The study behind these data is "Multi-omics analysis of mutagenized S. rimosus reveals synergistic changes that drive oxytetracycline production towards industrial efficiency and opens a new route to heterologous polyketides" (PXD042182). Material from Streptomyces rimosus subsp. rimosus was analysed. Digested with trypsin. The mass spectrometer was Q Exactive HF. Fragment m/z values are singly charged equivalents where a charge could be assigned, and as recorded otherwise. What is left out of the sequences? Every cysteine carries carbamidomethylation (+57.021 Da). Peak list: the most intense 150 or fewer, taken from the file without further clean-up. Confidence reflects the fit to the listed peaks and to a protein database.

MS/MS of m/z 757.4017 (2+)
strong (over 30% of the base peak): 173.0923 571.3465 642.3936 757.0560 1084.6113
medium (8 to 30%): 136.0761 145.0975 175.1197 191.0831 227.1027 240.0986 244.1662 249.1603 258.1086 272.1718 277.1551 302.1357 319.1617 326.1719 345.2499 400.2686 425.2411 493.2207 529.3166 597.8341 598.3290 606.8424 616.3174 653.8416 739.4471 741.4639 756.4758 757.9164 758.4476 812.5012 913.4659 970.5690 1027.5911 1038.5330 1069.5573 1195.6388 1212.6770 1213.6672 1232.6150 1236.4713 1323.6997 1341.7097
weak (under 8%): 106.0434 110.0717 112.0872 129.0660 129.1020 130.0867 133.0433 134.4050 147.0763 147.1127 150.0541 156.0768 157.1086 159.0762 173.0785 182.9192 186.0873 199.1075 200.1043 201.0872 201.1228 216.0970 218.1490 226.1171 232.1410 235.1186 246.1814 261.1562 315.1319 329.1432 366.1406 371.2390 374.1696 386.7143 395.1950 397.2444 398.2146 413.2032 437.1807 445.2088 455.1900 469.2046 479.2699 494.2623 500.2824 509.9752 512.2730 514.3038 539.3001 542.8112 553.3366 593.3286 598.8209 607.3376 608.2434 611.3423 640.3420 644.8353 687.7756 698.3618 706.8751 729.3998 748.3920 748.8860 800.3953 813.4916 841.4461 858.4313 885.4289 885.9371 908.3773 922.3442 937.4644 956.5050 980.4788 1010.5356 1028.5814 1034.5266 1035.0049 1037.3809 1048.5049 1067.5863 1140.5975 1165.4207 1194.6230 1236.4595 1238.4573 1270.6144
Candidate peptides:
1. TAEQGGGTAVLERPK (very strong)
PTMs: none
Elemental formula: C63H108N20O23
Bonds covered: 13 of 14
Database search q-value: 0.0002
Protein match: Cytochrome c biogenesis protein CcsA (ccsA, A0ABY3Z471)
Measured neutral mass: 1512.789 Da
Identified fragments:
m/z 1084.61: y11
m/z 173.09: b2
m/z 642.39: y5
m/z 145.10: a2
m/z 1341.71: y13
m/z 1027.59: y10
m/z 1323.70: y13-H2O
m/z 741.46: y6
m/z 1212.68: y12
m/z 970.57: y9
m/z 529.32: y4
m/z 812.50: y7
m/z 302.14: b3
m/z 240.10: int EQ-H2O
m/z 598.33: y12-NH3++
m/z 606.84: y12++
m/z 258.11: int EQ
m/z 1195.64: y12-NH3
m/z 597.83: y12-H2O++
m/z 400.27: y3
m/z 244.17: y2
m/z 129.10: y1-H2O
m/z 748.89: prec-NH3++
m/z 748.39: prec-H2O++
m/z 201.09: int AE
m/z 159.08: int GT
m/z 1067.59: y11-NH3
m/z 706.88: y14++
m/z 147.11: y1
m/z 130.09: y1-NH3
m/z 315.13: int EQG
m/z 542.81: y11++
m/z 112.09: imm. R-NH3
m/z 186.09: int QG
m/z 698.36: y14-NH3++
m/z 514.30: y10++
m/z 216.10: int GGT
m/z 469.20: b5-H2O